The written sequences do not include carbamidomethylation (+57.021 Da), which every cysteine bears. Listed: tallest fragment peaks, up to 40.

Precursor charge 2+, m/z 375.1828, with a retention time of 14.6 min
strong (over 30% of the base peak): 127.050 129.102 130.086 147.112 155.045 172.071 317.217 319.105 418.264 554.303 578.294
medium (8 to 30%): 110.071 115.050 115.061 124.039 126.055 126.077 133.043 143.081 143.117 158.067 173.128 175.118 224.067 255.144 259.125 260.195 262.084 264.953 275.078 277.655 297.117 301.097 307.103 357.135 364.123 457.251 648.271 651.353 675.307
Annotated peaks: 147.112 is y1; 260.195 is y2; 317.217 is y3; 418.264 is y4; 578.294 is y5; 172.071 is b2; 129.102 is y1-H2O; 130.086 is y1-NH3; 675.307 is y6-NH3; 155.045 is b2-NH3; 262.084 is int. CT; 275.078 is int. NC; 301.097 is int. CTG-H2O; 319.105 is int. CTG; 133.043 is immonium C(cam)
Candidate peptides:
  GNCTGIK (99%)
Modifications: only the fixed ones
Elemental formula: C29H52N10O11S
Error: -3.6 ppm
Intensity explained: 58%
Cleavages seen: 5 of 6
Observed mass: 748.351 Da
Cleavage: one end was not made by the enzyme

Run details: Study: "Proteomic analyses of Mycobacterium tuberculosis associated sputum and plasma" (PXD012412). The study covers Mycobacterium tuberculosis and Homo sapiens. Conditions of this sample: extract: FASP tryptic digest. The protease used was trypsin. Which instrument and fragmentation? Q Exactive and HCD.